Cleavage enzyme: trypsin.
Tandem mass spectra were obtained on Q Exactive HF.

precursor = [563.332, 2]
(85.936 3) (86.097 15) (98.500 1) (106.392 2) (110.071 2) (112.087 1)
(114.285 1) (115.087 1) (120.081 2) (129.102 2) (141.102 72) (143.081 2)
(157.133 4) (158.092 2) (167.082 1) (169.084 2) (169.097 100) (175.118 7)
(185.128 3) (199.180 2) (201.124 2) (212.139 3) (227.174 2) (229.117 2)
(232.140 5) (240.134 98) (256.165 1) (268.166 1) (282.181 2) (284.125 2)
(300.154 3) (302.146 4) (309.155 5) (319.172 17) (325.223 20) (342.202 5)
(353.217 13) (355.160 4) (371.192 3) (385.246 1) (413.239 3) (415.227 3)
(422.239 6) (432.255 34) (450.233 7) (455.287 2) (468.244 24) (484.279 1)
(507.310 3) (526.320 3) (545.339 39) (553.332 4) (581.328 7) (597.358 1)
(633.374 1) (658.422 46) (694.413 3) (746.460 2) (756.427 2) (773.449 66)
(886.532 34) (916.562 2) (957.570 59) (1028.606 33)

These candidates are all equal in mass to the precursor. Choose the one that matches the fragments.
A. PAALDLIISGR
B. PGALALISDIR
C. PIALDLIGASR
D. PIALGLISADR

A - PAALDLIISGR. b and y ions matched: 16 for A, 2 for B, 3 for C and 3 for D.

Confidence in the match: very strong
Assigned peaks:
  86.097 immonium L/I
  112.087 immonium R-NH3
  115.087 int(AA-CO)
  141.102 a2
  143.081 int(AA)
  157.133 int(AL-CO)
  158.092 y1-NH3
  169.097 b2
  175.118 y1
  185.128 int(AL)
  199.180 int(LI-CO)
  201.124 int(IS)
  212.139 a3
  227.174 int(LI)
  229.117 int(LD)
  232.140 y2
  240.134 b3
  256.165 int(AAL)
  300.154 int(ALD)
  302.146 y3-NH3
  319.172 y3
  325.223 a4
  342.202 int(LDL)
  353.217 b4
  371.192 int(AALD)
  413.239 int(ALDL)
  415.227 y4-NH3
  432.255 y4
  450.233 b5-H2O
  455.287 int(LDLI)
  468.244 b5
  545.339 y5
  553.332 a6
  581.328 b6
  658.422 y6
  694.413 b7
  756.427 y7-NH3
  773.449 y7
  886.532 y8
  957.570 y9
  1028.606 y10